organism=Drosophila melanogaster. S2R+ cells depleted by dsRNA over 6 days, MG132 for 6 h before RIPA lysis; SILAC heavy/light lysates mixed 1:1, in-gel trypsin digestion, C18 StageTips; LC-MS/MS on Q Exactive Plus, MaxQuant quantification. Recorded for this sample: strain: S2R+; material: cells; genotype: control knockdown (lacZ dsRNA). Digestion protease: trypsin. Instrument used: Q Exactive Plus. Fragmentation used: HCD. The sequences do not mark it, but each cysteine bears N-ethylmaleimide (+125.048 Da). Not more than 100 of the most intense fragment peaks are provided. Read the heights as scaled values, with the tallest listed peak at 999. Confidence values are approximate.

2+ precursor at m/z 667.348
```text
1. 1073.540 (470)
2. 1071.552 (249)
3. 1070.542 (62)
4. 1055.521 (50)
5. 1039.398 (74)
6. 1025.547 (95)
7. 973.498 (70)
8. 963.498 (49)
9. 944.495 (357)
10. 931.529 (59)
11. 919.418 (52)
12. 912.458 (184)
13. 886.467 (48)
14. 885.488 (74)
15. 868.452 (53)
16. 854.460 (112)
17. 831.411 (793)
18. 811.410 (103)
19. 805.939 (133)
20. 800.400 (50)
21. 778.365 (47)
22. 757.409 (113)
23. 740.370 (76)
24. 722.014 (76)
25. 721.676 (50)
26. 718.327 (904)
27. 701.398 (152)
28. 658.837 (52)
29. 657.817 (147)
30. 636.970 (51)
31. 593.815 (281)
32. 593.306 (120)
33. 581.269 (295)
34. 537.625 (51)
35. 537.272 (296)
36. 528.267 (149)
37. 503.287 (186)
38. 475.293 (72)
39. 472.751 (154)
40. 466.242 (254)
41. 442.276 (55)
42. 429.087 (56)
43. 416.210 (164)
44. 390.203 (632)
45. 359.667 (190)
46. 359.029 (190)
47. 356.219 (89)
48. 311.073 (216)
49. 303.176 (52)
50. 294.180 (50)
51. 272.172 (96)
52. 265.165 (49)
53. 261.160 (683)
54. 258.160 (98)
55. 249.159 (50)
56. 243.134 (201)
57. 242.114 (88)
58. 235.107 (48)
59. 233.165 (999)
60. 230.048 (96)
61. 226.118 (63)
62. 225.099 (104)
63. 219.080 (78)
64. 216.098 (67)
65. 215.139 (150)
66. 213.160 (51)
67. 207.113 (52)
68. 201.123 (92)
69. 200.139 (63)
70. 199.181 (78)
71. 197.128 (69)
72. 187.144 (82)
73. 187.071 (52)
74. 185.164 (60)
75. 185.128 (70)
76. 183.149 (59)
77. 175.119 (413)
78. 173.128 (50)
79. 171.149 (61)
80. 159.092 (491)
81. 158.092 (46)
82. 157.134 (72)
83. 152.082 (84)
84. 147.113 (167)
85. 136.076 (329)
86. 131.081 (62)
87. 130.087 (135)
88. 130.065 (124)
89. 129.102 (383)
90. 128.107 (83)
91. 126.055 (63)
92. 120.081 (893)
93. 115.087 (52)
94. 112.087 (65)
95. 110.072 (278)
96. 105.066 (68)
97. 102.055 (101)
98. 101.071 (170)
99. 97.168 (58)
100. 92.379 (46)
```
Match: FLEILHDYQR
Estimated probability: 0.99
Mods: none; Formula: C62H92N16O17; Bonds covered: 9 of 9; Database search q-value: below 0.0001; Protein's organism: Drosophila melanogaster
Identified fragments:
ion	m/z
a2	233.17
y5	718.33
imm F	120.08
y6	831.41
b2	261.16
b3	390.20
y8	1073.54
y1	175.12
y7	944.50
imm Y	136.08
y8++	537.27
y4	581.27
y9++	593.82
imm H	110.07
y3	466.24
LE internal	243.13
y5++	359.67
b4	503.29
imm Q	101.07
y6++	416.21
y7++	472.75
LE-CO internal	215.14
y8-H2O++	528.27
imm E	102.06
LEI internal	356.22
a4	475.29
imm R-NH3	112.09
b7	868.45
y2	303.18
parent-NH3++	658.84
y8-H2O	1055.52
y1-NH3	158.09